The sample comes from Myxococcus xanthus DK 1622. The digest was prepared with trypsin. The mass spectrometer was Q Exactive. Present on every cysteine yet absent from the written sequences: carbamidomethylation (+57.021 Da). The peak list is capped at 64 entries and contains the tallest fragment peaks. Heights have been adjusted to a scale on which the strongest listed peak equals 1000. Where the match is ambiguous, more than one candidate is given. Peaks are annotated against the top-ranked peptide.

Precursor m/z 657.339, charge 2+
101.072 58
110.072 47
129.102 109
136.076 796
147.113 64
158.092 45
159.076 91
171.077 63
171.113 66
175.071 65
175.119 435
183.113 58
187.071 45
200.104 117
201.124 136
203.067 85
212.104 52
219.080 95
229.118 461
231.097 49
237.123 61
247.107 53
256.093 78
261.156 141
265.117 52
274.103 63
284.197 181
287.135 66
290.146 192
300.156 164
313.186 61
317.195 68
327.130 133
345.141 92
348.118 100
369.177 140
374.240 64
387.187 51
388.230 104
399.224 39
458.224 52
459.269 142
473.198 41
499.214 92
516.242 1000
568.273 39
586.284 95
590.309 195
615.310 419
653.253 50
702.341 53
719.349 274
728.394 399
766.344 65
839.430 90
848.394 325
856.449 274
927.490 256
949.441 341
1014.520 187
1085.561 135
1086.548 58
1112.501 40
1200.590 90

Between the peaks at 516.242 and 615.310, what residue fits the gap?
The gap is 99.068, which matches valine (V), residue mass 99.068.

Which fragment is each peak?
mz,ion
175.119,y1
290.146,y2
516.242,y4
615.310,y5
728.394,y6
856.449,y7
927.490,y8
1014.520,y9
1085.561,y10
1200.590,y11
229.118,b2
300.156,b3
387.187,b4
458.224,b5
586.284,b6
158.092,y1-NH3
499.214,y4-NH3
839.430,y7-NH3
369.177,b4-H2O
568.273,b6-H2O
201.124,a2
159.076,int. AS
187.071,int. DA
200.104,int. AQ
256.093,int. DAS-H2O
274.103,int. DAS
287.135,int. SAQ
313.186,int. AQL
345.141,int. DASA
101.072,immonium Q

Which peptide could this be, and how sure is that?
IDASAQLVPEDR [0.99]

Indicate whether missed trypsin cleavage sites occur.
None present.